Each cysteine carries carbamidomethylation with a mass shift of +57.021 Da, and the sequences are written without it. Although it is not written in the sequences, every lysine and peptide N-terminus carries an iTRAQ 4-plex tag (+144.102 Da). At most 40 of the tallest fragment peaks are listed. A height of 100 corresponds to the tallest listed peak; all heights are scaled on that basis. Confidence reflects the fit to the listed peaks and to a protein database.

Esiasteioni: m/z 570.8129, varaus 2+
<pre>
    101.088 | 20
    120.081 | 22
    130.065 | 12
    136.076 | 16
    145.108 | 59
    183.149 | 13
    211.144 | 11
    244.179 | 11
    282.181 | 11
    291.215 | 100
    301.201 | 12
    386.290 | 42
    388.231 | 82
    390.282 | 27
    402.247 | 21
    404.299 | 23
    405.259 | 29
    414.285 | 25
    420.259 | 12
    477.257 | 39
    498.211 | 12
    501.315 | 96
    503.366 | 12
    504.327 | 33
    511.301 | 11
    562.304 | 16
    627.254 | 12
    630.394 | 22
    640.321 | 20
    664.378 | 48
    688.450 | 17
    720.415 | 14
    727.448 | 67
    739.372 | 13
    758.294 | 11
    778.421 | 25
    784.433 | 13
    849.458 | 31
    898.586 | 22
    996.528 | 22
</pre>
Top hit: FANYID(-18.01)K [strong]
Modified residues: dehydration on D6 | Elemental formula: C49[13C]6H81N11[15N]2O13 | Monoisotopic mass: 1139.6219 Da | Mass error: -9.3 ppm | Explained intensity: 50% | Bonds covered: 6 of 6 | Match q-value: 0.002 | Order not shown by the fragments: none
What each peak is:
* 120.08 = imm F
* 136.08 = imm Y
* 145.11 = cleaved tag
* 291.22 = y1
* 388.23 = y2
* 477.26 = b3
* 501.32 = y3
* 562.30 = precursor-NH3++
* 640.32 = b4
* 664.38 = y4
* 778.42 = y5
* 849.46 = y6

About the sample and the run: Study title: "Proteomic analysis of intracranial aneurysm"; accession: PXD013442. The sample under study is from Homo sapiens. Experimental condition: material: brain vessel tissue; groups in itraq mix: control and three intracranial aneurysm subgroups (pooled). Peptides were produced with trypsin as the protease. Peptides were fragmented with HCD and the spectra were recorded on LTQ Orbitrap.